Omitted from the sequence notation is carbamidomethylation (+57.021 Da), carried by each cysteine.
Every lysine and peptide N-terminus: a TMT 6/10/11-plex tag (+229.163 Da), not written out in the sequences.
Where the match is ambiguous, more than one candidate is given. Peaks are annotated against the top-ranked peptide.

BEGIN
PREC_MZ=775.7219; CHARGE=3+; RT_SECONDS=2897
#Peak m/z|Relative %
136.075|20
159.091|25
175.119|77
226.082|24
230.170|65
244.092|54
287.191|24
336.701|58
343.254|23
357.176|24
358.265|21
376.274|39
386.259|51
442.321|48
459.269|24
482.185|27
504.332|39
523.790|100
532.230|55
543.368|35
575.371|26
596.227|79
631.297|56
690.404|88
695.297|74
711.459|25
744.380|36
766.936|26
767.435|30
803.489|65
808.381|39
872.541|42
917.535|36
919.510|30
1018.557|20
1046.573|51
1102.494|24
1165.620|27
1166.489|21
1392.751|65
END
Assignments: y1 = 175.119, NE-H2O internal = 226.082, intact tag = 230.170, NE internal = 244.092, b1 = 343.254, LNE internal = 357.176, b2 = 442.321, y3 = 482.185, y4-CH4SO = 532.230, b3 = 543.368, y4 = 596.227, y5-CH4SO = 631.297, b4 = 690.404, y5 = 695.297, y6-CH4SO = 744.380, b5 = 803.489, y6 = 808.381, b6 = 917.535, b7 = 1046.573, y9-CH4SO = 1102.494, y9 = 1166.489
Candidates:
* LVTM(+15.99)LNELDDQLVNCM(+15.99)R | 99%
Modifications: oxidation on M4 and oxidation on M16
Chemical formula: C93[13C]4H166N25[15N]O33S3
Calculated monoisotopic mass: 2324.1377 Da
Precursor error: +2.6 ppm
Matched intensity: 59%
Protein match: Glycolate oxidase iron-sulfur subunit (DQK91_10495, A0A6P1ZFR7)
Residues: 7-23
Protein's organism: Oceanidesulfovibrio marinus
Precursor neutral mass: 2324.144 Da
Order taken from the database: D9-Q11, C15-M16

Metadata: Source species: Oceanidesulfovibrio marinus. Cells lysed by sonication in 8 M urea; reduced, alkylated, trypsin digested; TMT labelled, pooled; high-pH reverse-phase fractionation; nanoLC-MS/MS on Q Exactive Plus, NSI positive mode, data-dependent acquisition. Conditions of this sample: run type: fraction series; strain: CS1; material: cells. Proteins were subjected to digestion with trypsin. The peptide ions were fragmented by HCD; the mass spectrometer was Q Exactive Plus.